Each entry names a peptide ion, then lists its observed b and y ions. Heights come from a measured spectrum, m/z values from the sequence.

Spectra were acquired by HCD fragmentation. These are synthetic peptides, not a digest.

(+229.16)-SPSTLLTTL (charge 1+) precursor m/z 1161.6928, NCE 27
317.202	33	b1
501.287	11	b3
602.335	27	b4
715.419	69	b5
828.503	100	b6
845.498	29	y8
929.551	66	b7
1030.598	37	b8

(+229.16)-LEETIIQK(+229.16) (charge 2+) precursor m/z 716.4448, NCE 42
343.254	72	b1
376.276	86	y1
472.297	67	b2
504.334	75	y2
601.339	67	b3
617.418	56	y3
702.387	100	b4
730.502	17	y4
815.471	61	b5
831.550	15	y5
928.555	27	b6
960.593	10	y6
1056.614	9	b7
1089.635	11	y7

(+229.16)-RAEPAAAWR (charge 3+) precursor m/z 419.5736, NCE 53
175.119	100	y1
193.639	83	b1++
229.158	5	b2++
293.679	38	b3++
342.206	47	b4++
361.198	13	y2
377.724	20	b5++
386.271	11	b1
413.243	2	b6++
432.235	12	y3
457.308	5	b2
503.272	13	y4
574.310	12	y5
586.351	6	b3
671.362	7	y6
683.404	2	b4
754.441	5	b5
825.478	1	b6

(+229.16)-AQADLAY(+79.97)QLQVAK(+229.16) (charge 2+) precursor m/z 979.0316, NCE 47
301.207	51	b1
376.276	27	y1
429.266	44	b2
447.313	27	y2
500.303	15	b3
546.381	11	y3
615.330	100	b4
674.440	5	y4
728.414	27	b5
787.524	3	y5
799.451	25	b6
1042.481	6	b7
1170.539	3	b8